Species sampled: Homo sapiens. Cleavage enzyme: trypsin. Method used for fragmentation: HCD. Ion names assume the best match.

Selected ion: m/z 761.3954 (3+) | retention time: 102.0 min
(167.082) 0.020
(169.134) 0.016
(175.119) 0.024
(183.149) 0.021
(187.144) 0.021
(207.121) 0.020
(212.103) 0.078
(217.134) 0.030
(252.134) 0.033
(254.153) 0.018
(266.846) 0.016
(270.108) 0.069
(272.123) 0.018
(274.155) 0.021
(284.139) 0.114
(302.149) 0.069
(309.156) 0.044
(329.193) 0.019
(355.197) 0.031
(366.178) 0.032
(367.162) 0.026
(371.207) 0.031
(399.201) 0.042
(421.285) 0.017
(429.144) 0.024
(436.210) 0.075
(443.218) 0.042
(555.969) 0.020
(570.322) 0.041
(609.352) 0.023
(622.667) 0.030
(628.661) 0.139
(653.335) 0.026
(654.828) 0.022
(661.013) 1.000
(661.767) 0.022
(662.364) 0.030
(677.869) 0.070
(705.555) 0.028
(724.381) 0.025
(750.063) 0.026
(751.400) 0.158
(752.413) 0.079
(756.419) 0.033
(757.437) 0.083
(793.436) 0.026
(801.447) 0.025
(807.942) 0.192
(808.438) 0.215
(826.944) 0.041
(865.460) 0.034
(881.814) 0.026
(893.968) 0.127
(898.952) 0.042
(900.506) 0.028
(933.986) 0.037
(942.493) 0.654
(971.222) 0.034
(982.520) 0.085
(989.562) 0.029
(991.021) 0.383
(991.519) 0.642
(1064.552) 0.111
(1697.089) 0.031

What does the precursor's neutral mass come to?
Subtract 1.00728 from the m/z and multiply the result by 3: 2281.164 Da.

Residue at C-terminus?
R = arginine.

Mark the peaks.
y18+++: 661.013
y17++: 942.493
y18++ isotope: 991.519
y18++: 991.021
y14++ isotope: 808.438
y14++: 807.942
y13++: 751.400
y16++: 893.968
b3-H2O: 284.139
y19++: 1064.552
y7: 757.437
y12++: 677.869
internal PGD: 270.108
b3: 302.149
b4: 399.201
y10++: 570.322
y17-NH3++: 933.986
y15++: 865.460
internal PPG: 252.134
a4: 371.207
internal PPGD: 367.162
y1: 175.119
a3: 274.155
y3: 329.193

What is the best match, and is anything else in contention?
GPFPPGDIFSQPERPFLAPGR
Posterior probability: 0.99